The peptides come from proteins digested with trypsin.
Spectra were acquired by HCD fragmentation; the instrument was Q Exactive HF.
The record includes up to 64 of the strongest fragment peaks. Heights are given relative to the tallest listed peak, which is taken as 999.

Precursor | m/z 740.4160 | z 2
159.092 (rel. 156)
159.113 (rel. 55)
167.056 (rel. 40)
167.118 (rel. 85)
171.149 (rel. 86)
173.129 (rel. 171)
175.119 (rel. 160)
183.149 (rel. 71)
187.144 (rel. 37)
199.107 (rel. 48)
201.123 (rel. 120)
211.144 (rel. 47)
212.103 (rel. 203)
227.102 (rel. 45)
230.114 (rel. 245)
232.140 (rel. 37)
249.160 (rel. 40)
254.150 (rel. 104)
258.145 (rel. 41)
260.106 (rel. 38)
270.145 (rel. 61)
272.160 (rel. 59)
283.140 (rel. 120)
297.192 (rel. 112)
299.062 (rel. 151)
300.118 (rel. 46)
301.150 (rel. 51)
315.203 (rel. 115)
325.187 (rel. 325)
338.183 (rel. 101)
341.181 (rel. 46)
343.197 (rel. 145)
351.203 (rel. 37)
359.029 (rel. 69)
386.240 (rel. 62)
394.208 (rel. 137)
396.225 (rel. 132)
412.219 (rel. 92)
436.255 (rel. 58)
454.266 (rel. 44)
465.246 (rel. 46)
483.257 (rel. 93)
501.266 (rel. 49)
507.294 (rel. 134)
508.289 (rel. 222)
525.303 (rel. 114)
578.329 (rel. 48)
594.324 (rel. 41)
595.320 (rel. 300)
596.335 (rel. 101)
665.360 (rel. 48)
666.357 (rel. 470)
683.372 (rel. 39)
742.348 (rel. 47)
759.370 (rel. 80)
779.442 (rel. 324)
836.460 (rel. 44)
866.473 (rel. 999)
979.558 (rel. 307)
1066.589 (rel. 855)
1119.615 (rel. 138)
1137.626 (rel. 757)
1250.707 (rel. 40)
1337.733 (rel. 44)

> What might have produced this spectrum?
#1 AASIASLSLASGIYR (0.90)

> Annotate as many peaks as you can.
173.129: internal SI-CO, 175.119: y1, 201.123: internal SI, 212.103: b3-H2O, 230.114: b3, 254.150: internal ASI-H2O, 258.145: internal SGI, 272.160: internal ASI, 315.203: a4, 325.187: b4-H2O, 338.183: y2, 343.197: b4, 396.225: b5-H2O, 483.257: b6-H2O, 501.266: b6, 508.289: y4, 595.320: y5, 596.335: b7-H2O, 666.357: y6, 683.372: b8-H2O, 779.442: y7, 866.473: y8, 979.558: y9, 1066.589: y10, 1119.615: y11-H2O, 1137.626: y11, 1250.707: y12, 1337.733: y13

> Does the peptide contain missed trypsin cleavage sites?
No, none.

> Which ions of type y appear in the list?
y1, y2, y4, y5, y6, y7, y8, y9, y10, y11, y12 and y13.

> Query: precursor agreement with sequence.
Computed m/z 740.4119, giving +5.5 ppm error.